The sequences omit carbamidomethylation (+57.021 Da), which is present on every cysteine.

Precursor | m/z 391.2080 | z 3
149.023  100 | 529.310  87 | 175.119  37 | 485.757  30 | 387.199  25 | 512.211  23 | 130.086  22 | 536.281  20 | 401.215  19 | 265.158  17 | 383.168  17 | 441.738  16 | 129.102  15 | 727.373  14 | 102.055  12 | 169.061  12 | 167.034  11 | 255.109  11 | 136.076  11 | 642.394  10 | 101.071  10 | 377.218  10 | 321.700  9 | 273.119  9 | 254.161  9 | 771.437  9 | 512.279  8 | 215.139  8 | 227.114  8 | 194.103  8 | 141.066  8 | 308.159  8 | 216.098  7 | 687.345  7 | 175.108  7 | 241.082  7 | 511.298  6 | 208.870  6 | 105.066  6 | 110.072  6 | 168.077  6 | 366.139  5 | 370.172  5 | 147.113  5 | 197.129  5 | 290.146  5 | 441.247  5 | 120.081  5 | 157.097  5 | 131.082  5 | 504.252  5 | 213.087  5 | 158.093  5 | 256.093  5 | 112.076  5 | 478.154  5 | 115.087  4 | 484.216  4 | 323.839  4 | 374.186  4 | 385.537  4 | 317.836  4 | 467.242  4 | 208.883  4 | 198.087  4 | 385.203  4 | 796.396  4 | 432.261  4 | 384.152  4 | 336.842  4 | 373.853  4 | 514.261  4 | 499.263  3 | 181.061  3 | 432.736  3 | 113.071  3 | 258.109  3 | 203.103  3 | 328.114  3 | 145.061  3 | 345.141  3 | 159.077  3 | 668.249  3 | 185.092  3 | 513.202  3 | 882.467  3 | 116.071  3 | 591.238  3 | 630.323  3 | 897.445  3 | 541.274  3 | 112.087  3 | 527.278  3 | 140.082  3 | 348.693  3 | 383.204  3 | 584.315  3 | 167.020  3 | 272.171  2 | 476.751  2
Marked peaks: y1 +K = 147.113; y3 +RE = 432.261; y4 +P = 529.310; y4 2+ = 265.158; y5 +L = 642.394; y5 2+ = 321.700; y6 +E = 771.437; b3 +QGS = 273.119; y1-H2O = 129.102; y1-NH3 = 130.086; y4-H2O = 511.298; y4-NH3 = 512.279; y6-H2O 2+ = 377.218; y7-NH3 = 882.467; y7-H2O 2+ = 441.247; y7-NH3 2+ = 441.738; b2-H2O = 168.077; b2-NH3 = 169.061; b3-H2O = 255.109; b3-NH3 = 256.093; b4-H2O = 383.168; b4-NH3 = 384.152; b5-H2O = 512.211; b9-H2O 2+ = 504.252; a1 = 101.071; a2 = 158.093; prec-H2O 3+ = 385.203; int(SQE) = 345.141; int(PRE) = 383.204; imm E = 102.055; imm R-NH3 = 112.087; prec-H2O 3+ iso1 = 385.537
Ranked matches:
1. QGSQELPREK, 99%
PTMs: none
Molecular formula: C48H82N16O18
Mass error: +2.4 ppm
Explained intensity: 41%
Cleavages seen: 6 of 9
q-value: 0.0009
Precursor neutral mass: 1170.602 Da
Termini: one end was not made by the enzyme

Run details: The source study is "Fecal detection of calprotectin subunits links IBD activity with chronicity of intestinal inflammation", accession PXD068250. The origin of the sample is Homo sapiens. The peptides result from digestion with trypsin. Acquisition: HCD on Orbitrap Eclipse.